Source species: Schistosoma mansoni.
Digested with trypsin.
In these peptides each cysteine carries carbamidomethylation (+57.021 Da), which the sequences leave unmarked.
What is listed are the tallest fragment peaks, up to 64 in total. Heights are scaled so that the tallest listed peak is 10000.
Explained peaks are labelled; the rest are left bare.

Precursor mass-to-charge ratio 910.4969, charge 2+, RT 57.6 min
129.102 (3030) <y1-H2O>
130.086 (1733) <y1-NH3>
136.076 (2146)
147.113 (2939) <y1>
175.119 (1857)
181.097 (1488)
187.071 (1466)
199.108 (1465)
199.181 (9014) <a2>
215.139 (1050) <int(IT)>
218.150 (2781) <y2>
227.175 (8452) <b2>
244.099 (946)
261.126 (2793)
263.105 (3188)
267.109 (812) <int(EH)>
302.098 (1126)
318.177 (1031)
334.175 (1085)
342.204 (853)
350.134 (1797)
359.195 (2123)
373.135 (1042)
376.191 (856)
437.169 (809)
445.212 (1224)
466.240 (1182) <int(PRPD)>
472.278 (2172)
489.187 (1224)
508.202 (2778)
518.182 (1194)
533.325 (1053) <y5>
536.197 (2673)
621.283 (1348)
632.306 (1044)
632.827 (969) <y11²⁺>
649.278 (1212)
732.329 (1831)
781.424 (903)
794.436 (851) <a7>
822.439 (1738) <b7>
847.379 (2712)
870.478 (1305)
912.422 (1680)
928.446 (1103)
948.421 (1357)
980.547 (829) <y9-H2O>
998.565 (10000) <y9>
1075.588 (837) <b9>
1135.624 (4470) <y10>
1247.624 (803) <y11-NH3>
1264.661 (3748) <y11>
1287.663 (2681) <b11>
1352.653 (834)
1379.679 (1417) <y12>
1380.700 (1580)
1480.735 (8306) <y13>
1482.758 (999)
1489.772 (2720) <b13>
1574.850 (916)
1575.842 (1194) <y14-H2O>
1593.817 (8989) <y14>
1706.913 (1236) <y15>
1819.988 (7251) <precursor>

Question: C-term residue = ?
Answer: K (lysine).

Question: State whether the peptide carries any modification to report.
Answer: No, none to report.

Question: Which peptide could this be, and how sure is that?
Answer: IIITDEHPRPDTTLAK
Estimated probability: 99%

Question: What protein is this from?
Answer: Acetyl-CoA acetyltransferase, cytosolic (A0A5K4F2Y1), residues 241 to 256.

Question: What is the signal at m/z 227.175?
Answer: The ion at m/z 227.175 is b2, corresponding to the first 2 residues (II), charge 1+.

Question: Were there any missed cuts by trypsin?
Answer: No.

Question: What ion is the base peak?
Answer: The peak at m/z 998.565 is y9: the last 9 residues (PRPDTTLAK), charge 1+.